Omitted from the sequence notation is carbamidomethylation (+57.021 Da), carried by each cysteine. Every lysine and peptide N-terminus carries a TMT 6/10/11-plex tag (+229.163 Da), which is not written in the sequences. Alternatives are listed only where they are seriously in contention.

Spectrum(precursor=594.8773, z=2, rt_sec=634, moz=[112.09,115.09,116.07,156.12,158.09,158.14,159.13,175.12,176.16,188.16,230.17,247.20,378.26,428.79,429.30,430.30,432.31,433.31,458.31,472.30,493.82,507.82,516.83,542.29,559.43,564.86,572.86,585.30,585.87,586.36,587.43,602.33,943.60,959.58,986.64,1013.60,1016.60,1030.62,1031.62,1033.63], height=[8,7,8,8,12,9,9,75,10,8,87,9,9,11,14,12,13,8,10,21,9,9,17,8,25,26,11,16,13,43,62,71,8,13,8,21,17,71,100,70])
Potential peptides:
- KPATSAR, 95%
Mods: only the fixed ones | Chemical formula: C46[13C]8H95N13[15N]2O14 | Monoisotopic mass: 1187.7392 Da | Share of listed intensity explained: 48% | Backbone bonds with an ion: 4 of 6 | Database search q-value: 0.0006 | Source protein: Heterochromatin protein 1-binding protein 3 (HP1BP3, Q5SSJ5) | Neutral mass: 1187.740 Da | Order taken from the database: P2-T4
Marked peaks: 112.09 R-NH3 immonium, 158.09 y1-NH3, 175.12 y1, 230.17 intact tag, 428.79 b4^2, 472.30 b5^2, 507.82 b6^2, 559.43 a1, 585.30 y6-NH3, 585.87 parent-H2O^2, 586.36 parent-NH3^2, 587.43 b1, 602.33 y6, 943.60 b5

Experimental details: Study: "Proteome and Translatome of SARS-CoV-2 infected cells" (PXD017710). The sample derives from Homo sapiens. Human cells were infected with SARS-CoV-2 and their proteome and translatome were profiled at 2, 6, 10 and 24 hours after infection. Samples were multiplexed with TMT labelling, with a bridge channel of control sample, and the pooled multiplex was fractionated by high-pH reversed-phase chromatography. The sample: run type: fraction series; material: cells; fraction: 6. Proteolysis was carried out with trypsin. Run on Q Exactive HF, fragmented with HCD.